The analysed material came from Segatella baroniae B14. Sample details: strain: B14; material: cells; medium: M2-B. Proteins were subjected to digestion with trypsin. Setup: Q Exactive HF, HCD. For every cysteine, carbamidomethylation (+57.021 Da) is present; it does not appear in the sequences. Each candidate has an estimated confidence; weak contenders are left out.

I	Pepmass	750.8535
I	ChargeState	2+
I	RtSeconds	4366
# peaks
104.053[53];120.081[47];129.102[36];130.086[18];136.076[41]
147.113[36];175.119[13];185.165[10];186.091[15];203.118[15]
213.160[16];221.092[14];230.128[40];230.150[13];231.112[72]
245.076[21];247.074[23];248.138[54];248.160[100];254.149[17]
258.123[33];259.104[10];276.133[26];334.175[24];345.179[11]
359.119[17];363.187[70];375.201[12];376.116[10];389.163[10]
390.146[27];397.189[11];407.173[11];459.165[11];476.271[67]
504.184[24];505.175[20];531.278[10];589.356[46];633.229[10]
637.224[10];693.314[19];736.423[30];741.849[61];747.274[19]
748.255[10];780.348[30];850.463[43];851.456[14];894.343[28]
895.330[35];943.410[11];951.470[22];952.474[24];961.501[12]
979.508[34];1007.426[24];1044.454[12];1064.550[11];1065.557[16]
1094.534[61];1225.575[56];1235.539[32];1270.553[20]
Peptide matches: {"QFMDENFLLDTK": 0.99}
Modifications: none | Molecular formula: C67H101N15O22S | Theoretical neutral mass: 1499.6966 Da | Mass error: -2.8 ppm | Explained intensity: 70% | Bond coverage: 10 of 11 | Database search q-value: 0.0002 | Neutral mass: 1499.692 Da | Order taken from the database: Q1-F2
Interpreted peaks: 104.053 is imm M; 120.081 is imm F; 129.102 is y1-H2O; 130.086 is y1-NH3; 147.113 is y1; 230.150 is y2-H2O; 245.076 is int. DE; 247.074 is int. MD; 248.138 is a2; 248.160 is y2; 258.123 is b2-H2O; 259.104 is b2-NH3; 276.133 is b2; 345.179 is y3-H2O; 359.119 is int. DEN; 363.187 is y3; 375.201 is int. NFL; 376.116 is int. MDE; 389.163 is b3-H2O; 390.146 is b3-NH3; 407.173 is b3; 476.271 is y4; 505.175 is b4-NH3; 589.356 is y5; 633.229 is b5-H2O; 736.423 is y6; 741.849 is prec-H2O++; 747.274 is b6-H2O; 748.255 is b6-NH3; 850.463 is y7; 894.343 is b7-H2O; 895.330 is b7-NH3; 961.501 is y8-H2O; 979.508 is y8; 1007.426 is b8-H2O; 1094.534 is y9; 1225.575 is y10; 1235.539 is b10-H2O
Another precursor seems to contribute: YGLVPMSVMPETYSSENTSR, 3+, precursor 750.01. Ions: 175.119 is y1; 221.092 is b2; 334.175 is b3; 693.314 is y6; 780.348 is y7; 943.410 is y8; 1044.454 is y9; 1270.553 is y11